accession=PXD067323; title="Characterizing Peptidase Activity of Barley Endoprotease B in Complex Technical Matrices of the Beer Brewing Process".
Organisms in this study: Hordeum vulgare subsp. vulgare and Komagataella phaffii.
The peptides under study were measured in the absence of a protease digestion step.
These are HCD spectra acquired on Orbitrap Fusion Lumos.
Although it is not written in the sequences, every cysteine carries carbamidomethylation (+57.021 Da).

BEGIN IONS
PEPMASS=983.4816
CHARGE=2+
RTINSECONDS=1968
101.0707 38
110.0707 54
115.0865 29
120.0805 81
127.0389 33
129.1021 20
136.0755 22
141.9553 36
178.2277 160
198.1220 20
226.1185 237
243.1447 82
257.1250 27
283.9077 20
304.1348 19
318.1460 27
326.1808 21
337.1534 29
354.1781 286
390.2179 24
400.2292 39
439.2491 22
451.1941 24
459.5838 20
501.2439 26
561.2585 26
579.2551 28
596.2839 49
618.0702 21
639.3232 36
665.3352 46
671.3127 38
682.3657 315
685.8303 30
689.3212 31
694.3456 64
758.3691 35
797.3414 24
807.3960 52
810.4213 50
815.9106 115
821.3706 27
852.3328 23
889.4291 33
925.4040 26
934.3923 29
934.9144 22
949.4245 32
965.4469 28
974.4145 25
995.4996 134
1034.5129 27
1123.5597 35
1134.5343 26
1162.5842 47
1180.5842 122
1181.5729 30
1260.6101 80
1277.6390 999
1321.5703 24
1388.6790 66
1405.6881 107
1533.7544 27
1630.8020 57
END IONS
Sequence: STFPQQPGQGQQPGQRQP
Assignment confidence: 0.99
Chemical formula: C83H128N28O28 | Calculated monoisotopic mass: 1964.9453 Da | Error: +1.7 ppm | Cleavages seen: 11 of 17 | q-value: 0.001 | Measured neutral mass: 1964.949 Da
What each peak is:
101.0707 → imm(Q)
120.0805 → imm(F)
226.1185 → y(2)-H2O+
257.1250 → int(QQ)
318.1460 → b(3)-H2O+
354.1781 → int(PQQ)
400.2292 → y(3)+
501.2439 → int(FPQQ)
561.2585 → b(5)+
639.3232 → y(12)++
665.3352 → y(6)-NH3+
671.3127 → b(6)-H2O+
682.3657 → y(6)+
689.3212 → b(6)+
807.3960 → y(15)-NH3++
810.4213 → y(7)+
815.9106 → y(15)++
889.4291 → y(16)++
995.4996 → y(9)+
1123.5597 → y(10)+
1180.5842 → y(11)+
1260.6101 → y(12)-NH3+
1277.6390 → y(12)+
1388.6790 → y(13)-NH3+
1405.6881 → y(13)+
1533.7544 → y(14)+
1630.8020 → y(15)+